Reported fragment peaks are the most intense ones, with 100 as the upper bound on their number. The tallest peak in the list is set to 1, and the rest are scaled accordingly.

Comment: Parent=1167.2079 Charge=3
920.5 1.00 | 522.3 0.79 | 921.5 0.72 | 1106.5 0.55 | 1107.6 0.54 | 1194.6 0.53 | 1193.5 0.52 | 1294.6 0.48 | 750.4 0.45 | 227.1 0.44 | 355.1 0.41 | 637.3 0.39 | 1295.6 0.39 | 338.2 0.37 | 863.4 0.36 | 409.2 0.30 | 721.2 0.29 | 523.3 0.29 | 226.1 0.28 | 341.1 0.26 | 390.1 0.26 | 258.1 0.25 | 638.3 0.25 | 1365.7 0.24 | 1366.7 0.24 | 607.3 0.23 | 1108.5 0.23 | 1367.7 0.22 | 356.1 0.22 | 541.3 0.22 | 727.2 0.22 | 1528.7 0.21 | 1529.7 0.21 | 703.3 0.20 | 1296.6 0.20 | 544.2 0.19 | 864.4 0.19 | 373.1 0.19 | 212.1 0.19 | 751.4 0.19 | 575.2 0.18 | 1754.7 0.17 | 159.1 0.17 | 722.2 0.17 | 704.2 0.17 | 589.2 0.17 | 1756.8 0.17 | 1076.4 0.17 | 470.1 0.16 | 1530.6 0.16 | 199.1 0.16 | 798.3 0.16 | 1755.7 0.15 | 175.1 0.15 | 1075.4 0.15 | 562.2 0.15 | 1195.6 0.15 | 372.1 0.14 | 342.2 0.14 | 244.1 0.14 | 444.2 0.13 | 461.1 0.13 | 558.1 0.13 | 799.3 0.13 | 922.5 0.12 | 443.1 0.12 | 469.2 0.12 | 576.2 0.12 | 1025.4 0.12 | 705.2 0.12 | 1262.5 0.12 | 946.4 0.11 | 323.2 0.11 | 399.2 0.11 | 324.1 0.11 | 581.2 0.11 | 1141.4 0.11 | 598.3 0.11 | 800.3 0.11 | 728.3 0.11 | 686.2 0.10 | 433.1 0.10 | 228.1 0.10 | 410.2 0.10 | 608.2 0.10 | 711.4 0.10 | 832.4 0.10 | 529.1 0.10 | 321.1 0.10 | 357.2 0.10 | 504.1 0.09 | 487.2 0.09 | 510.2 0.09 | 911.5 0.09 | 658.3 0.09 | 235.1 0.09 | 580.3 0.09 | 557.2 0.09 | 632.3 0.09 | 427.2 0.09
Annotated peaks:
y_1	175.1
y_2	338.2
y_3	409.2
y_4	522.3
y_5	637.3
y_6	750.4
y_7	863.4
y_8	920.5
y_9	1106.5
y_10	1193.5
y_11	1294.6
y_12	1365.7
y_13	1528.7
y_15	1754.7
b_2	235.1
b_5	607.3
b_6	721.2
b_8	946.4
b_9	1075.4
y_2-NH3	321.1
b_4-NH3	461.1
b_6-H2O	703.3
immonium W	159.1
y_3 isotope	410.2
y_4 isotope	523.3
b_5 isotope	608.2
b_6 isotope	722.2
y_6 isotope	751.4
y_7 isotope	864.4
y_8 isotope	921.5
y_11 isotope	1295.6
y_12 isotope	1366.7
y_13 isotope	1529.7
y_15 isotope	1755.7
Sequence: FSDQENPQEWGEAINPEYATSWGLLDLAYR
P(correct): 0.99
Could also be: -
Modifications: none | Calculated mass: 3498.6004 Da | Matched intensity: 48% | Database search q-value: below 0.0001 | Species: Trichodesmium erythraeum | Measured neutral mass: 3498.602 Da | Order not fixed by the main ion series: F1-S2, D3-E5, P7-Q8, W10-N15, P16-E17

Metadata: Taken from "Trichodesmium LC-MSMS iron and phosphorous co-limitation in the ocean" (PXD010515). Source organism: Trichodesmium erythraeum IMS101. Sample details: strain: IMS101. Peptides were generated by digestion with trypsin. Measurements were performed with Orbitrap Fusion as the instrument. Low-resolution MS/MS; allow 0.5 m/z on fragment masses.